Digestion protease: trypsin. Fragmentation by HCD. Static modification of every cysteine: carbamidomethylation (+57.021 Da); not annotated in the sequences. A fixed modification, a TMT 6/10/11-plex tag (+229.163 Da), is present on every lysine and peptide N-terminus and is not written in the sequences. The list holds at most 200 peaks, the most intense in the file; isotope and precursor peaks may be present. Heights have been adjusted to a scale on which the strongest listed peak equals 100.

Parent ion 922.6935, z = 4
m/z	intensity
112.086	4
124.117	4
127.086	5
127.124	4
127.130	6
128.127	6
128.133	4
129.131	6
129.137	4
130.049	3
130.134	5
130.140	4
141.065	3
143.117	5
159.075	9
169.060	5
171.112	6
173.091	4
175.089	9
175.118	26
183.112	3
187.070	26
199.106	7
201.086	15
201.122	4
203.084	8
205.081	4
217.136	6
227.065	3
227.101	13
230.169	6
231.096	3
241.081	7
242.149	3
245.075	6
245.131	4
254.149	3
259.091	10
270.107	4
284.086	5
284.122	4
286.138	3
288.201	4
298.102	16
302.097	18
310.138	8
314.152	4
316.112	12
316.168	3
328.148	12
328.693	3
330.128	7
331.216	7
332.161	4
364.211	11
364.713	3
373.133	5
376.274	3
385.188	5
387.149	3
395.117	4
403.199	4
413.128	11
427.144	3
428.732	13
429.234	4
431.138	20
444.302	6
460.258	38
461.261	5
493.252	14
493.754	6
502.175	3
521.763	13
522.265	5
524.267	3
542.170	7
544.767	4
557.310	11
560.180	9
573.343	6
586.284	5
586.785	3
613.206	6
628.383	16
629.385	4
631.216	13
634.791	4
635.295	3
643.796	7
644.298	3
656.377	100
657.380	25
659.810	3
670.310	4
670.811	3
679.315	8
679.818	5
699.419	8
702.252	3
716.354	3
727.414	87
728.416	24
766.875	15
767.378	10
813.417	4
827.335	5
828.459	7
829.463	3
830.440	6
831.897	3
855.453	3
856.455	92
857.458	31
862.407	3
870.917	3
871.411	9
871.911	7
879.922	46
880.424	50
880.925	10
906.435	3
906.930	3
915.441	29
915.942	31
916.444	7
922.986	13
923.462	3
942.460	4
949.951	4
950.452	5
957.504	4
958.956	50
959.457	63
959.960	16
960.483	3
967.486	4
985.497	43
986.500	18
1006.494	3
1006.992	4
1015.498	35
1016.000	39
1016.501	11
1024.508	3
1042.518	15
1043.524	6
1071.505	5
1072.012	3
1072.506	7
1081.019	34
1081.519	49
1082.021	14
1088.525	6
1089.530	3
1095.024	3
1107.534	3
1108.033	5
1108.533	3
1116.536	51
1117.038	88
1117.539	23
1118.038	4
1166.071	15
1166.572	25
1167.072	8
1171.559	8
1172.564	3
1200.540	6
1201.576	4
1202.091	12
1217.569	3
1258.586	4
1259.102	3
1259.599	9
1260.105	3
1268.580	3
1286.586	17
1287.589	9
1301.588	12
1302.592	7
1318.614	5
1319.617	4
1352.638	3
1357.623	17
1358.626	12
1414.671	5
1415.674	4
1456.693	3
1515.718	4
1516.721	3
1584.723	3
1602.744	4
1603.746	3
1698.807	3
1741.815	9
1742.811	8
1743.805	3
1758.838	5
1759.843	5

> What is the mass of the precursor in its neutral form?
That works out to 3686.745 Da: (m/z − 1.00728) × 4.

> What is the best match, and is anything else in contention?
TEPVAEEGEDAVAMLSAPETLTEEEQEELRR (prob. 0.98)

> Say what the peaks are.
175.118 is y1 | 444.302 is y3 | 573.343 is y4 | 830.440 is y6 | 1088.525 is y8 | 544.767 is y8 2+ | 1217.569 is y9 | 1318.614 is y10 | 659.810 is y10 2+ | 716.354 is y11 2+ | 766.875 is y12 2+ | 1758.838 is y14 | 879.922 is y14 2+ | 915.441 is y15 2+ | 958.956 is y16 2+ | 1015.498 is y17 2+ | 1081.019 is y18 2+ | 1116.536 is y19 2+ | 1166.071 is y20 2+ | 331.216 is b1 | 460.258 is b2 | 557.310 is b3 | 656.377 is b4 | 727.414 is b5 | 856.455 is b6 | 985.497 is b7 | 1042.518 is b8 | 1171.559 is b9 | 1286.586 is b10 | 1357.623 is b11 | 1456.693 is b12 | 813.417 is y6-NH3 | 942.460 is y7-NH3 | 1071.505 is y8-NH3 | 1200.540 is y9-NH3 | 1301.588 is y10-NH3 | 1414.671 is y11-NH3 | 1515.718 is y12-NH3 | 1741.815 is y14-NH3 | 870.917 is y14-H2O 2+ | 871.411 is y14-NH3 2+ | 906.435 is y15-H2O 2+ | 949.951 is y16-H2O 2+ | 1006.494 is y17-H2O 2+ | 1006.992 is y17-NH3 2+ | 1072.506 is y18-NH3 2+ | 1107.534 is y19-H2O 2+ | 1108.033 is y19-NH3 2+ | 967.486 is b7-H2O | 1024.508 is b8-H2O | 1268.580 is b10-H2O | 628.383 is a4 | 699.419 is a5 | 828.459 is a6 | 957.504 is a7 | 1258.586 is a10 | 141.065 is internal-SA-H2O | 143.117 is internal-VA-CO | 159.075 is internal-SA | 169.060 is internal-EG-H2O | 171.112 is internal-VA | 173.091 is internal-AE-CO | 175.089 is internal-AM-CO | 183.112 is internal-LS-H2O | 187.070 is internal-EG | 199.106 is internal-EP-CO | 201.086 is internal-AE | 201.122 is internal-LS | 203.084 is internal-AM | 217.136 is internal-ML-CO | 227.065 is internal-ED-H2O | 227.101 is internal-EP | 231.096 is internal-ET | 241.081 is internal-EE-H2O | 242.149 is internal-AVA | 245.075 is internal-ED | 245.131 is internal-ML | 259.091 is internal-EE | 284.086 is internal-GED-H2O | 286.138 is internal-DAV | 298.102 is internal-EEG-H2O | 302.097 is internal-GED | 310.138 is internal-PET-H2O | 314.152 is internal-MLS-H2O | 316.112 is internal-EEG | 316.168 is internal-AML | 328.148 is internal-PET | 330.128 is internal-AEE | 332.161 is internal-MLS | 373.133 is internal-GEDA | 387.149 is internal-EEQ | 403.199 is internal-AMLS | 431.138 is internal-EGED | 112.086 is immonium R-NH3 | 230.169 is cleaved tag | 127.124 is reporter | 127.130 is reporter | 128.127 is reporter | 128.133 is reporter | 129.131 is reporter | 129.137 is reporter | 130.134 is reporter | 130.140 is reporter | 461.261 is b2 iso1 | 629.385 is a4 iso1 | 657.380 is b4 iso1 | 728.416 is b5 iso1 | 767.378 is y12 2+ iso1 | 829.463 is a6 iso1 | 857.458 is b6 iso1 | 871.911 is y14-NH3 2+ iso1 | 880.424 is y14 2+ iso1 | 880.925 is y14 2+ iso2 | 906.930 is y15-H2O 2+ iso1 | 915.942 is y15 2+ iso1 | 916.444 is y15 2+ iso2 | 950.452 is y16-H2O 2+ iso1 | 959.457 is y16 2+ iso1 | 959.960 is y16 2+ iso2 | 986.500 is b7 iso1 | 1016.000 is y17 2+ iso1 | 1016.501 is y17 2+ iso2 | 1043.524 is b8 iso1 | 1081.519 is y18 2+ iso1 | 1082.021 is y18 2+ iso2 | 1089.530 is y8 iso1 | 1108.533 is y19-NH3 2+ iso1 | 1117.038 is y19 2+ iso1 | 1117.539 is y19 2+ iso2 | 1118.038 is y19 2+ iso3 | 1166.572 is y20 2+ iso1 | 1167.072 is y20 2+ iso2 | 1172.564 is b9 iso1 | 1287.589 is b10 iso1 | 1302.592 is y10-NH3 iso1 | 1319.617 is y10 iso1 | 1358.626 is b11 iso1 | 1415.674 is y11-NH3 iso1 | 1516.721 is y12-NH3 iso1 | 1742.811 is y14-NH3 iso1 | 1743.805 is y14-NH3 iso2 | 1759.843 is y14 iso1

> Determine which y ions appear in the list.
y1, y3, y4, y6, y8, y9, y10, y11, y12, y14, y15, y16, y17, y18, y19 and y20.

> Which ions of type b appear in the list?
b1, b2, b3, b4, b5, b6, b7, b8, b9, b10, b11 and b12.

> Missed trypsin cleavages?
The count is 1, after R30.